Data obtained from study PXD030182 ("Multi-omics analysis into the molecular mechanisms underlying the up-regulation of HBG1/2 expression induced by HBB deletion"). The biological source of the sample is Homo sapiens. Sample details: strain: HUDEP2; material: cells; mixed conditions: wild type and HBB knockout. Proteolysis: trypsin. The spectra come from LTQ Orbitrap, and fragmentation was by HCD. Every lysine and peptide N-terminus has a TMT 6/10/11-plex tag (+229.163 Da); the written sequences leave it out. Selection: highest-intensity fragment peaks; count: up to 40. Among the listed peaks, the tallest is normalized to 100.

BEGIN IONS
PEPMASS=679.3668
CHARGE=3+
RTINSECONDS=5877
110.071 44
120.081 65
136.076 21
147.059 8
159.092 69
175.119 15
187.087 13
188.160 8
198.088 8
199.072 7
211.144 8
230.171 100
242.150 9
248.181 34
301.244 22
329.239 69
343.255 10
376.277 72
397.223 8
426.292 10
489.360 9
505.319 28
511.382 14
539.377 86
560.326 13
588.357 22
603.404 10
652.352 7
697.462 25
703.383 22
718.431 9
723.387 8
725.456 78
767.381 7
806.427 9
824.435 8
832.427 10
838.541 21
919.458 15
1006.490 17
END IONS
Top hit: VPLWLQSSEDM(ox)EK
Certainty: very strong, 99%
Mods: oxidation on M11
Mass error: +4.1 ppm
Cleavages seen: 9 of 12
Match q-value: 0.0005
Source protein: Oxysterol-binding protein-related protein 3 (OSBPL3, Q9H4L5)
Location: 209-221
Species: Homo sapiens
Order taken from the database: Q6-E9
Explained peaks:
376.277,y1
505.319,y2
652.352,y3
767.381,y4
329.239,b1
426.292,b2
539.377,b3
725.456,b4
838.541,b5
588.357,y3-CH4SO
703.383,y4-CH4SO
832.427,y5-CH4SO
919.458,y6-CH4SO
1006.490,y7-CH4SO
301.244,a1
511.382,a3
697.462,a4
211.144,internal PL
242.150,internal LQ
397.223,internal PLW
159.092,imm. W
230.171,cleaved tag